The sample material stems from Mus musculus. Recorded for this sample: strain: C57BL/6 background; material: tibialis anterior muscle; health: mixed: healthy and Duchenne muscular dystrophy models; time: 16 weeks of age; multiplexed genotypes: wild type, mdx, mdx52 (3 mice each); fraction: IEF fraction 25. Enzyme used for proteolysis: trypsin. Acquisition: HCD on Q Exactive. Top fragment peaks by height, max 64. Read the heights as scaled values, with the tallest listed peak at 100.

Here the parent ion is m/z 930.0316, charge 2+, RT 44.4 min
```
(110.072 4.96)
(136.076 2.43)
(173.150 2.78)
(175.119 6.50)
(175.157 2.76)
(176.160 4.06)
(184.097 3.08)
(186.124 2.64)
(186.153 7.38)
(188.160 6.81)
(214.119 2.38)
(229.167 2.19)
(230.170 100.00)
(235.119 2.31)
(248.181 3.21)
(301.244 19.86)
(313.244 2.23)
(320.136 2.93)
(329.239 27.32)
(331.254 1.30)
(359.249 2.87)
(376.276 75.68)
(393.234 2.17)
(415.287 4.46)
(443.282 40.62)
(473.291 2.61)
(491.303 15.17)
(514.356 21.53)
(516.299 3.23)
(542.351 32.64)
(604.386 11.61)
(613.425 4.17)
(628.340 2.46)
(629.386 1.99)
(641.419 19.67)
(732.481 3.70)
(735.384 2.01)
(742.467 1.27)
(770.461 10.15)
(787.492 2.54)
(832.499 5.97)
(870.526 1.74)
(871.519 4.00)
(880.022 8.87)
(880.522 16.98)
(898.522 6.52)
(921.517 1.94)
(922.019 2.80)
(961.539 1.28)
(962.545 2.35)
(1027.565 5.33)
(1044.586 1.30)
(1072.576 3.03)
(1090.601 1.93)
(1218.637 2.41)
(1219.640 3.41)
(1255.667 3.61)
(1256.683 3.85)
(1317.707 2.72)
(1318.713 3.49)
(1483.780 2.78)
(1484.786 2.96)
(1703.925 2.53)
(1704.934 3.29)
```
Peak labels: [(376.276, "y1"), (491.303, "y2"), (604.386, "y3"), (832.499, "y4"), (961.539, "y5"), (1218.637, "y7"), (1317.707, "y8"), (329.239, "b1"), (443.282, "b2"), (542.351, "b3"), (641.419, "b4"), (770.461, "b5"), (898.522, "b6"), (1027.565, "b7"), (1255.667, "b8"), (628.340, "b8++"), (1483.780, "b10"), (359.249, "y1-NH3"), (473.291, "y2-H2O"), (1072.576, "y6-NH3"), (301.244, "a1"), (415.287, "a2"), (514.356, "a3"), (613.425, "a4"), (742.467, "a5"), (870.526, "a6"), (921.517, "parent-NH3++"), (186.124, "int(NV-CO)"), (214.119, "int(NV)"), (230.170, "tag ion"), (922.019, "parent-NH3++ M+1"), (1219.640, "y7 M+1"), (1318.713, "y8 M+1"), (1484.786, "b10 M+1")]
Ranked matches:
  (+229.16)-VNVVEQEK(+100.02)IDK(+229.16) | 90%
Calculated mass: 1858.0453 Da | Intensity explained: 79% | Backbone bonds with an ion: 10 of 10 | Order not fixed by the main ion series: none